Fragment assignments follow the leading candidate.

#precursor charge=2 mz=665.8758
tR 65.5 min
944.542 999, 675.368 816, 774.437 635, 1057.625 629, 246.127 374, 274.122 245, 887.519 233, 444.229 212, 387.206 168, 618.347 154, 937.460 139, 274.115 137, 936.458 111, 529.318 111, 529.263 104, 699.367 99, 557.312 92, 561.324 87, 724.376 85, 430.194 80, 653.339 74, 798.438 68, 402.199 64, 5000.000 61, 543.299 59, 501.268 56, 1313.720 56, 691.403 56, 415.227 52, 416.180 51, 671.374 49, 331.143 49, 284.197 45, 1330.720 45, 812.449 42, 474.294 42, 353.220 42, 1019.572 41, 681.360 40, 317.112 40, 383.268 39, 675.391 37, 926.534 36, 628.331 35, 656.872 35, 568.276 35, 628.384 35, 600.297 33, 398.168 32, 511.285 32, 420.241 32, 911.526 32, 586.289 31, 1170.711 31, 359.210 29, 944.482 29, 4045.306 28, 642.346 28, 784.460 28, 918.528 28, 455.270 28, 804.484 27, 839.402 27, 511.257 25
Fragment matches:
| m/z | ion |
|---|---|
| 246.127 | a2 |
| 274.122 | b2 |
| 284.197 | LIG internal |
| 317.112 | GGSD internal |
| 359.210 | a3 |
| 383.268 | IGLV internal |
| 387.206 | b3 |
| 444.229 | b4 |
| 474.294 | y4 |
| 529.318 | y11^2 |
| 557.312 | b5 |
| 561.324 | y5 |
| 618.347 | y6 |
| 656.872 | precursor-H2O^2 |
| 675.368 | y7 |
| 774.437 | y8 |
| 887.519 | y9 |
| 926.534 | y10-H2O |
| 944.542 | y10 |
| 1057.625 | y11 |
| 1170.711 | y12 |
Peptide: C(+57.02)LIGLVGGSDIVK (prob. 0.99)
Calculated monoisotopic mass: 1329.7326 Da | Precursor error: +3.3 ppm | Bonds covered: 9 of 12 | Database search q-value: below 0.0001 | Observed mass: 1329.737 Da

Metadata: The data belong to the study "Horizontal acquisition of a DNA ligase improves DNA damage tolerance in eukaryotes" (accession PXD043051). Biological source: Adineta vaga. Conditions of this sample: material: whole animal soluble protein extract. Protease for the digest: trypsin. Instrument used: timsTOF Pro.